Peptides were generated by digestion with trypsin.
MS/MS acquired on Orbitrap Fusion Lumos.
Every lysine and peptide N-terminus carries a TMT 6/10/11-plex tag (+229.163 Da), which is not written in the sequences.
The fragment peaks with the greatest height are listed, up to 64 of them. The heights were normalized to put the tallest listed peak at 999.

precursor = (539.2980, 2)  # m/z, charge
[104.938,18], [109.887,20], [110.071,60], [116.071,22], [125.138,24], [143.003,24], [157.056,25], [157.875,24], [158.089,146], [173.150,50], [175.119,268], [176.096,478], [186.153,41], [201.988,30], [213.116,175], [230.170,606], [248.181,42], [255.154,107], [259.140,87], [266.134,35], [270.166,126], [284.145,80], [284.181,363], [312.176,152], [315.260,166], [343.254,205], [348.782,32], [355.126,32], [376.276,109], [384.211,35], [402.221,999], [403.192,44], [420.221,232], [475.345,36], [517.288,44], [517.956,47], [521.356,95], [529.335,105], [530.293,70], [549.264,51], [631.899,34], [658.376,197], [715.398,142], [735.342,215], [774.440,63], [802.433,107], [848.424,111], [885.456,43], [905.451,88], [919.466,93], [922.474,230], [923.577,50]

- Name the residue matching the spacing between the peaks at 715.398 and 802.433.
  Spacing 87.035 -> serine (S), residue mass 87.032.

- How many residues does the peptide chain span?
  Its length is 7 residues.

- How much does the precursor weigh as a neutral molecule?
  It is 1076.581 Da, since (m/z − 1.00728) × 2 gives that value.

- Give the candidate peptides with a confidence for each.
  1. IWEGSTR, very strong

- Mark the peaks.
  whole tag at 230.170, y1+ at 175.119, y4+ at 420.221, y6+ at 735.342, b1+ at 343.254, b3+ at 658.376, a1+ at 315.260, b4+ at 715.398, b5+ at 802.433, b2+ at 529.335, y2-NH3+ at 259.140, precursor-H2O++ at 530.293, a5+ at 774.440, y5+ at 549.264, y4-NH3+ at 403.192

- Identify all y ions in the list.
  y1, y4, y5 and y6.

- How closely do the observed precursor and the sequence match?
  -0.3 ppm, based on a calculated m/z of 539.2982.

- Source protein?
  Protein kinase C delta type (PRKCD, Q5PU49), residues 335 to 341.

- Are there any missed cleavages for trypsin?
  No site was missed.